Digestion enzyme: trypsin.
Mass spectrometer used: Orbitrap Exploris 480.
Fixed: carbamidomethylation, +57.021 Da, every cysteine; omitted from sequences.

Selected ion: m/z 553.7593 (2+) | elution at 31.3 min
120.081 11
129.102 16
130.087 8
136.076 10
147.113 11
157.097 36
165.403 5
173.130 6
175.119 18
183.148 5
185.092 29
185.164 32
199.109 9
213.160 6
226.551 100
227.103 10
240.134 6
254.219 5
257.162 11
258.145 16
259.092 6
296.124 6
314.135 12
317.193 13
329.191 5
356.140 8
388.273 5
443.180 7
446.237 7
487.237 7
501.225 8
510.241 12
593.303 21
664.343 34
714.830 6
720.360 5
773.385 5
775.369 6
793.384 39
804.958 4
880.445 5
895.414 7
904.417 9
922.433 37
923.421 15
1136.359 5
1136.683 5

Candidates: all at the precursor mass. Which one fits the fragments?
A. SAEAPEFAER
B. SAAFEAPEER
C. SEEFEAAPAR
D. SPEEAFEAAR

D; SPEEAFEAAR.

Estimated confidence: 99%
Fragment matches: 175.119 -> y1 | 317.193 -> y3 | 446.237 -> y4 | 593.303 -> y5 | 664.343 -> y6 | 793.384 -> y7 | 922.433 -> y8 | 510.241 -> y9^2+ | 185.092 -> b2 | 314.135 -> b3 | 443.180 -> b4 | 775.369 -> y7-H2O | 904.417 -> y8-H2O | 296.124 -> b3-H2O | 157.097 -> a2 | 199.109 -> PE-CO internal | 227.103 -> PE internal | 259.092 -> EE internal | 120.081 -> imm(F)